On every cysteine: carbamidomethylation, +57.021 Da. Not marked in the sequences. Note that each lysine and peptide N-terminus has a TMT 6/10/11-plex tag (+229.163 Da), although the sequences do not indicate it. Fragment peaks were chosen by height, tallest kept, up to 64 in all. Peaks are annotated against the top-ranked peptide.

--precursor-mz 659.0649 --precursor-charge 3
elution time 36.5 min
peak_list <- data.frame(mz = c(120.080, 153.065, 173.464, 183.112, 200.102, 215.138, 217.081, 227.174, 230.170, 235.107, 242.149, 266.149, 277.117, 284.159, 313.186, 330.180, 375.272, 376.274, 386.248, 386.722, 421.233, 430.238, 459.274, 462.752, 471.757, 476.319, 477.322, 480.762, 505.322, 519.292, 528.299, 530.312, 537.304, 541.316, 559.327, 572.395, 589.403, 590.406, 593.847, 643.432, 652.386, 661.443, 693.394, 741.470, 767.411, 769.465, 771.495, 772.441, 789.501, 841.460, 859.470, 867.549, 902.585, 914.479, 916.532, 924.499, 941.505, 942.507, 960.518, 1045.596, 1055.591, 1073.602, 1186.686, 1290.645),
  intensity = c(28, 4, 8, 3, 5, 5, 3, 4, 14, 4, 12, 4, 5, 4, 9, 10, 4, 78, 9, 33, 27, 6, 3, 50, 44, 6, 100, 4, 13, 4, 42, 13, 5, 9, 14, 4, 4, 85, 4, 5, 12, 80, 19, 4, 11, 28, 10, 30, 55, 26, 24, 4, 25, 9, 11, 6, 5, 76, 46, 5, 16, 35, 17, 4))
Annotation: 376.274: y1 +K; 477.322: y2 +T; 590.406: y3 +L; 661.443: y4 +A; 789.501: y5 +Q; 902.585: y6 +L; 459.274: b3 +GAT; 530.312: b4 +A; 772.441: b6 +EL; 859.470: b7 +S; 960.518: b8 +T; 1073.602: b9 +L; 1186.686: b10 +L; 572.395: y3-H2O; 643.432: y4-H2O; 771.495: y5-H2O; 386.248: y5-H2O²⁺; 841.460: b7-H2O; 942.507: b8-H2O; 1055.591: b9-H2O; 200.102: internal QA; 215.138: internal TL; 227.174: internal LL; 242.149: internal LQ; 313.186: internal LQA; 230.170: tag ion
Possible identities:
#1 GATAELSTLLQALTK	99%
Mods: only the fixed ones
Intensity explained: 63%
Backbone bonds with an ion: 11 of 14
Protein: Nucleolar protein 9 (CTHT_0017230, G0S2H3)
Position in protein: 481-495
Measured neutral mass: 1974.173 Da
Stretches of unproven order: G1-T3, E5-L6

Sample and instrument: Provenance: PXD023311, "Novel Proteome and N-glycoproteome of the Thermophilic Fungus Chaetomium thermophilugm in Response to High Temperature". The sample comes from Thermochaetoides thermophila. Conditions of this sample: strain: CGMCC 3.17990; material: mycelium; medium: CCM medium; time: 3 days growth; temperature: 30, 50 and 55 °C mixed in one TMT set; fraction: 7. The protein sample was treated with trypsin for digestion. Instrument: Q Exactive Plus (fragmentation by HCD).